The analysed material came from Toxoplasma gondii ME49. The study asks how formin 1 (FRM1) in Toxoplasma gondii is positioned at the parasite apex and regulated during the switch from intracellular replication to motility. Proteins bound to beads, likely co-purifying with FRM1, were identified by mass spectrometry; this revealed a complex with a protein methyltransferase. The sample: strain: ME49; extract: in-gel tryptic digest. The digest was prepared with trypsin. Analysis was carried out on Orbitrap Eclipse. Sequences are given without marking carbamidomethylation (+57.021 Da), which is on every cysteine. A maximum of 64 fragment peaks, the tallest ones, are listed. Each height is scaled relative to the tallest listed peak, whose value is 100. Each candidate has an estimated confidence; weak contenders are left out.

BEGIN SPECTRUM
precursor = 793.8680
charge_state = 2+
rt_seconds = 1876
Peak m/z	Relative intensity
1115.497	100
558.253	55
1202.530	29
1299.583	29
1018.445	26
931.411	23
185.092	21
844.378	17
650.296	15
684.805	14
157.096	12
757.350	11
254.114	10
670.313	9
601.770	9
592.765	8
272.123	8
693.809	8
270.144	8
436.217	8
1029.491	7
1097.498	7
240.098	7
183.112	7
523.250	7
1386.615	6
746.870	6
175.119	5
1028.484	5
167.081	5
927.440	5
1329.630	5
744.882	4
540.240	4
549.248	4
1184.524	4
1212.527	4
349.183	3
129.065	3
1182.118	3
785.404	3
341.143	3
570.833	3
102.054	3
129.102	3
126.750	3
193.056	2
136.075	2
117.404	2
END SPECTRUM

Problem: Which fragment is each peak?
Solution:
  175.119 y1
  349.183 y3
  436.217 y4
  523.250 y5
  670.313 y6
  757.350 y7
  844.378 y8
  931.411 y9
  1018.445 y10
  1115.497 y11
  558.253 y11^2+
  1202.530 y12
  601.770 y12^2+
  1299.583 y13
  650.296 y13^2+
  1386.615 y14
  693.809 y14^2+
  549.248 y11-H2O^2+
  1184.524 y12-H2O
  592.765 y12-H2O^2+
  684.805 y14-H2O^2+
  183.112 b2-H2O
  270.144 b3-H2O
  157.096 int SP-CO
  167.081 int SP-H2O
  185.092 int SP
  254.114 int SSP-H2O
  272.123 int SSP

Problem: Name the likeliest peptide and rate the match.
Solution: LSSPSPSSSSFSSSSR
Reliability: 99%

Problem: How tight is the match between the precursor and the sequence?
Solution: The error is -0.3 ppm, given a calculated m/z of 793.8683.

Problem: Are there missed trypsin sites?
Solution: None.

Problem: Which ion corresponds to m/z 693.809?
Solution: The peak at m/z 693.809 belongs to y14^2+, i.e. the last 14 residues (SPSPSSSSFSSSSR), charge 2+.